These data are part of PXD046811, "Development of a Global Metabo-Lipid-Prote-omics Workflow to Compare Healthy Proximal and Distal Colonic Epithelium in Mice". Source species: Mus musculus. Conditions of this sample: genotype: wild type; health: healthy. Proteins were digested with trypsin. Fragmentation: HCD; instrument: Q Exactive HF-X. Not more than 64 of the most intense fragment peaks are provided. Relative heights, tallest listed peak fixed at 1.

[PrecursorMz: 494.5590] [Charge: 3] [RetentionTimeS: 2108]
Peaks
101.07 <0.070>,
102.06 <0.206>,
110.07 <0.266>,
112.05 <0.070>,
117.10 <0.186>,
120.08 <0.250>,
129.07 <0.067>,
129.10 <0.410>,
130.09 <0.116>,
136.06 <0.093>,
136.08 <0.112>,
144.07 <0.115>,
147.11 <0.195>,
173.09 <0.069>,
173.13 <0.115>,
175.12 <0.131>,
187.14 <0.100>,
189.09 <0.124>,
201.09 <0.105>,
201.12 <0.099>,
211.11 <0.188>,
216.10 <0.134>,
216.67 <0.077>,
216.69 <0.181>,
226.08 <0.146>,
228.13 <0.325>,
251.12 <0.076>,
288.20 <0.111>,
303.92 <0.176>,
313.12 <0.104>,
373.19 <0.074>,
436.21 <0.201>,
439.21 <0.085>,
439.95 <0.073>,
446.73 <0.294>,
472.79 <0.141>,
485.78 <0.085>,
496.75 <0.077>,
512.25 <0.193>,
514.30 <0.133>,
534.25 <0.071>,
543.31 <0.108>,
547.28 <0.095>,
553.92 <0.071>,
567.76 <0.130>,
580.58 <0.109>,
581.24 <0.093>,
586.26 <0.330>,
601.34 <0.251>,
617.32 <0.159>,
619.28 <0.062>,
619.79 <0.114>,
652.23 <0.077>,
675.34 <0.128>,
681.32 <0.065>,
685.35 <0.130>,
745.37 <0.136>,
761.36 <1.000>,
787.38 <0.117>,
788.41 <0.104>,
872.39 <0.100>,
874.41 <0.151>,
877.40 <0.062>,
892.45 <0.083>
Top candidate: ENSQMFQGRPC(+57.02)K
Estimated probability: 99%
Modifications: carbamidomethylation on C11
Chemical formula: C60H96N20O20S2
Monoisotopic mass: 1480.6551 Da
Error: +0.0 ppm
Matched intensity: 30%
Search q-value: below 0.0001
From protein: Carboxypeptidase D (Cpd, O89001)
Taxon: Mus musculus
Stretches of unproven order: E1-N2, S3-Q4, G8-C11
Annotation:
| m/z | ion |
|---|---|
| 101.07 | Imm-Q |
| 102.06 | a1 |
| 120.08 | Imm-F |
| 129.10 | y1-H2O |
| 130.09 | y1-NH3 |
| 147.11 | y1 |
| 216.10 | a2 |
| 226.08 | b2-H2O |
| 313.12 | b3-H2O |
| 373.19 | y6 2+ |
| 446.73 | y7 2+ |
| 512.25 | y8 2+ |
| 567.76 | y9-NH3 2+ |
| 617.32 | y5 |
| 619.79 | y10 2+ |
| 745.37 | y6 |
| 892.45 | y7 |